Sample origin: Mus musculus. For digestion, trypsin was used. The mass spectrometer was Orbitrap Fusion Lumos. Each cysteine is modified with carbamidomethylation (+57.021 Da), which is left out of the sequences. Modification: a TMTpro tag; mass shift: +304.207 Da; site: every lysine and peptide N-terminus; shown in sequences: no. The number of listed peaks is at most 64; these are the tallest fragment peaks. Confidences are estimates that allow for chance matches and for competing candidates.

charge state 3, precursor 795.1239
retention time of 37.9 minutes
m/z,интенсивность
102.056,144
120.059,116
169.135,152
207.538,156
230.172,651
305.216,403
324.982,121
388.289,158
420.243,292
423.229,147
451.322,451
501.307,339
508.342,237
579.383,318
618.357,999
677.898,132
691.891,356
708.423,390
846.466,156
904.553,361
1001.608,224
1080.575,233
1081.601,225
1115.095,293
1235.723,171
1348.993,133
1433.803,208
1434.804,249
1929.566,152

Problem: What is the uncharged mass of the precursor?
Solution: Using (m/z − 1.00728) × 3, the mass is 2382.350 Da.

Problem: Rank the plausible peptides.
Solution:
* KGYYDFPPVEAGK (confidence 0.99)

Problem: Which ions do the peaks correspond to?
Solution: y1 at 451.322, y2 at 508.342, y3 at 579.383, y4 at 708.423, y6 at 904.553, y7 at 1001.608, y7++ at 501.307, b5 at 1235.723, b5++ at 618.357, b6++ at 691.891, internal-PPVE at 423.229, E immonium at 102.056, intact tag at 305.216